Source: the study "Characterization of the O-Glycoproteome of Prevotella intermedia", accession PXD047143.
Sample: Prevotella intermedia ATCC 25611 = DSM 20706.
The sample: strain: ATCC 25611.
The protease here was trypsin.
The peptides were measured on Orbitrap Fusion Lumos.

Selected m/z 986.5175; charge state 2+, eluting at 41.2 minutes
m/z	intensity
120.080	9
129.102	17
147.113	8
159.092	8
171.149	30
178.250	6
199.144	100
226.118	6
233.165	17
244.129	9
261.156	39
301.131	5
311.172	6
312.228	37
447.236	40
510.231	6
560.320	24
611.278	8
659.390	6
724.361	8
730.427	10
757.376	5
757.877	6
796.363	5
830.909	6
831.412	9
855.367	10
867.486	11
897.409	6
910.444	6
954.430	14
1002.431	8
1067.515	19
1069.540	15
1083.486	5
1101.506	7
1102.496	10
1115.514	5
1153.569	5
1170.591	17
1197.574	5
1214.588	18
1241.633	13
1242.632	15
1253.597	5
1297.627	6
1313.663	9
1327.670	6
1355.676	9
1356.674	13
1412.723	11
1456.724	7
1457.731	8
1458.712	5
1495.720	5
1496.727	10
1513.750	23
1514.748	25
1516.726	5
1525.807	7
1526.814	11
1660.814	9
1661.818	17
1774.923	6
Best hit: VVLFGTNATSS[Formyl]HAVIWNK, 45%; else VVLFGTNATS[Formyl]SHAVIWNK, 45%
Observed mass: 1971.020 Da
Labelled peaks under the best match:
120.080	9	immonium F
129.102	17	y1-18
147.113	8	y1
159.092	8	immonium W
171.149	30	a2
178.250	6	none
199.144	100	b2
226.118	6	none
233.165	17	none
244.129	9	y2-17
261.156	39	y2
301.131	5	internal WN
311.172	6	none
312.228	37	b3
447.236	40	y3
510.231	6	none
560.320	24	y4
611.278	8	none
659.390	6	y5
724.361	8	none
730.427	10	y6
757.376	5	y14^2
757.877	6	y14^2+i
796.363	5	none
830.909	6	y15^2
831.412	9	y15^2+i
855.367	10	none
867.486	11	y7
897.409	6	none
910.444	6	none
954.430	14	none
1002.431	8	none
1067.515	19	none
1069.540	15	y9
1083.486	5	none
1101.506	7	none
1102.496	10	none
1115.514	5	none
1153.569	5	y10-17
1170.591	17	y10
1197.574	5	none
1214.588	18	none
1241.633	13	y11
1242.632	15	y11+i
1253.597	5	none
1297.627	6	none
1313.663	9	b13
1327.670	6	none
1355.676	9	y12
1356.674	13	y12+i
1412.723	11	b14
1456.724	7	y13
1457.731	8	y13+i
1458.712	5	none
1495.720	5	none
1496.727	10	y14-17
1513.750	23	y14
1514.748	25	y14+i
1516.726	5	none
1525.807	7	b15
1526.814	11	b15+i
1660.814	9	y15
1661.818	17	y15+i
1774.923	6	none